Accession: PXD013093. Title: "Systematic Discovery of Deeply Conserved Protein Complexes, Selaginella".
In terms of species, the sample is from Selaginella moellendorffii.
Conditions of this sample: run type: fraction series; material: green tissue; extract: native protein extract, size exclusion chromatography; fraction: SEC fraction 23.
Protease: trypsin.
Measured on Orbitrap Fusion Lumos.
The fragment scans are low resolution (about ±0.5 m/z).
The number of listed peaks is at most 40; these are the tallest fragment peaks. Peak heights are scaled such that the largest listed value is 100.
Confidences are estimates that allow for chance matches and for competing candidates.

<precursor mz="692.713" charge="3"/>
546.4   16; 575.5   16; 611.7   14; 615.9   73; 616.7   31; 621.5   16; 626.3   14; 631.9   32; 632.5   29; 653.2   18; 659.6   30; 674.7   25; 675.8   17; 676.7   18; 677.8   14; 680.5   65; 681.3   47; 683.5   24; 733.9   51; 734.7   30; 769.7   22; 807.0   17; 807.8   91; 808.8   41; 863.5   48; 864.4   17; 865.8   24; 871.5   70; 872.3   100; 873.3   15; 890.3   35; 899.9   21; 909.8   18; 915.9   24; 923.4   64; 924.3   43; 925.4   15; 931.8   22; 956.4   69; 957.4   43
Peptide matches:
1. DLLEKPASYATDLIQASIK [0.90]
Mods: none
Monoisotopic mass: 2075.1150 Da
Fragment assignments:
546.4   16 y5; 575.5   16 ?; 611.7   14 y11++; 615.9   73 ?; 616.7   31 ?; 621.5   16 ?; 626.3   14 ?; 631.9   32 ?; 632.5   29 ?; 653.2   18 b12++; 659.6   30 y6; 674.7   25 ?; 675.8   17 ?; 676.7   18 ?; 677.8   14 ?; 680.5   65 ?; 681.3   47 ?; 683.5   24 ?; 733.9   51 ?; 734.7   30 ?; 769.7   22 ?; 807.0   17 ?; 807.8   91 ?; 808.8   41 ?; 863.5   48 ?; 864.4   17 ?; 865.8   24 b16++; 871.5   70 ?; 872.3   100 ?; 873.3   15 ?; 890.3   35 ?; 899.9   21 ?; 909.8   18 ?; 915.9   24 ?; 923.4   64 ?; 924.3   43 ?; 925.4   15 ?; 931.8   22 ?; 956.4   69 ?; 957.4   43 ?